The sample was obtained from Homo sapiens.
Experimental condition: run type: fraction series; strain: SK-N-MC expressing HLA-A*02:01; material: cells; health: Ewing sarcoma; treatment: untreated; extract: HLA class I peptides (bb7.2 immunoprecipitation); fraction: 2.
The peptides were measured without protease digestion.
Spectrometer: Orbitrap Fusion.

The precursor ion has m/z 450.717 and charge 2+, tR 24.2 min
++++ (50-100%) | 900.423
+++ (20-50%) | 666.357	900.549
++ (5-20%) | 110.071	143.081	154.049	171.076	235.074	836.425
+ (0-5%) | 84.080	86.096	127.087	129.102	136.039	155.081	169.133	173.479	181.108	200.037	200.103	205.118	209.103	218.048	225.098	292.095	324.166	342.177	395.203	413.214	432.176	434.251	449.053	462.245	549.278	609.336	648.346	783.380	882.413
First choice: SM[Oxidation]GPVAHSV - 99%
Chemical formula: C37H61N11O13S; Calculated mass: 899.4171 Da; Cleavages seen: 5 of 8; Protein: Cysteine/serine-rich nuclear protein 3 (CSRNP3, Q8WYN3); Organism: Homo sapiens
Identified fragments:
| m/z | ion |
|---|---|
| 110.07 | Imm-H |
| 171.08 | b2-CH4SO+ |
| 205.12 | y2+ |
| 235.07 | b2+ |
| 292.10 | b3+ |
| 324.17 | y3-H2O+ |
| 342.18 | y3+ |
| 395.20 | y4-H2O+ |
| 413.21 | y4+ |
| 609.34 | y6+ |
| 648.35 | y7-H2O+ |
| 666.36 | y7+ |
| 900.42 | p+ |